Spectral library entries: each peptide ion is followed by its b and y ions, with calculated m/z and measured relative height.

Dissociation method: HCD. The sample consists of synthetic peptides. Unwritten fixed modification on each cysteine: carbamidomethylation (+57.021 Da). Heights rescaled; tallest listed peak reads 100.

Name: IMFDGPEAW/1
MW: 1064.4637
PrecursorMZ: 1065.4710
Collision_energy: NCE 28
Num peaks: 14
205.097 7 y1
245.132 20 b2
276.134 16 y2
392.200 4 b3
502.230 100 y4
507.227 15 b4
559.251 65 y5
564.249 11 b5
661.301 5 b6
674.278 20 y6
790.344 36 b7
821.346 45 y7
861.381 75 b8
952.387 6 y8

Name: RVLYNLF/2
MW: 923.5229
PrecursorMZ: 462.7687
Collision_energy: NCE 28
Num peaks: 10
166.086 42 y1
256.177 3 b2
266.666 1 b4(2+)
279.170 8 y2
323.687 2 b5(2+)
369.261 25 b3
380.229 1 b6(2+)
532.324 24 b4
646.367 100 b5
759.451 41 b6

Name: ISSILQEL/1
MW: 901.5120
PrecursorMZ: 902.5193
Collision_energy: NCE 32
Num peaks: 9
132.102 32 y1
201.123 28 b2
288.155 82 b3
389.203 28 y3
401.239 100 b4
502.287 18 y4
514.324 17 b5
642.382 13 b6
771.425 24 b7

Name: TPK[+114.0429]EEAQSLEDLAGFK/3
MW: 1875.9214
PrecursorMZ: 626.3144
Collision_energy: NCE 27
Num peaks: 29
147.113 8 y1
199.108 5 b2
221.126 2 b3(2+)
294.181 4 y2
350.169 2 b5(2+)
351.203 14 y3
385.688 13 b6(2+)
390.200 2 y7(2+)
422.240 14 y4
446.742 7 y8(2+)
449.717 11 b7(2+)
490.258 3 y9(2+)
493.233 13 b8(2+)
535.324 11 y5
549.775 3 b9(2+)
570.288 4 b4
614.296 4 b10(2+)
650.351 38 y6
671.810 2 b11(2+)
699.331 11 b5
770.368 25 b6
779.393 100 y7
839.918 4 y14(2+)
888.444 5 y15(2+)
892.477 36 y8
898.427 13 b7
979.509 61 y9
985.458 14 b8
1107.568 3 y10

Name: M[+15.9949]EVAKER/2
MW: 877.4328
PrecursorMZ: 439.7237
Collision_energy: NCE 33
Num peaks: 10
175.119 31 y1
252.150 3 y4(2+)
277.085 22 b2
301.685 10 y5(2+)
304.162 16 y2
376.154 14 b3
432.257 24 y3
503.294 100 y4
602.362 80 y5
731.405 23 y6

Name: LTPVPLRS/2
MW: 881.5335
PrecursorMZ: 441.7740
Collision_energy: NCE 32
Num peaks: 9
106.050 1 y1
215.139 10 b2
236.648 7 y4(2+)
334.708 7 y6(2+)
375.235 2 y3
472.288 100 y4
571.356 8 y5
668.409 58 y6
769.457 2 y7

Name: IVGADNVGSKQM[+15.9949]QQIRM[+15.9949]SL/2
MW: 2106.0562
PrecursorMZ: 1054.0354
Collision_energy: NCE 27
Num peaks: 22
213.160 27 b2
270.181 22 b3
456.245 23 b5
522.270 81 y4
570.288 27 b6
635.354 36 y5
669.357 63 b7
763.413 21 y6
769.395 16 y13(2+)
826.416 83 y14(2+)
871.454 17 b16(2+)
883.930 35 y15(2+)
891.472 17 y7
919.448 17 y16(2+)
947.959 100 y17(2+)
997.493 31 y18(2+)
1038.507 41 y8
1069.564 16 b11
1166.566 31 y9
1381.693 22 y11
1438.714 68 y12
1585.800 15 b15

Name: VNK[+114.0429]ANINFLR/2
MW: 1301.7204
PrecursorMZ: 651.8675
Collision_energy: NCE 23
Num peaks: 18
175.119 18 y1
214.119 8 b2
288.203 13 y2
435.271 8 y3
456.257 26 b3
527.294 18 b4
545.312 84 y8(2+)
549.314 25 y4
602.333 41 y9(2+)
641.337 6 b5
662.398 11 y5
754.421 10 b6
776.441 62 y6
847.478 100 y7
868.464 5 b7
1015.532 10 b8
1089.616 24 y8
1128.616 10 b9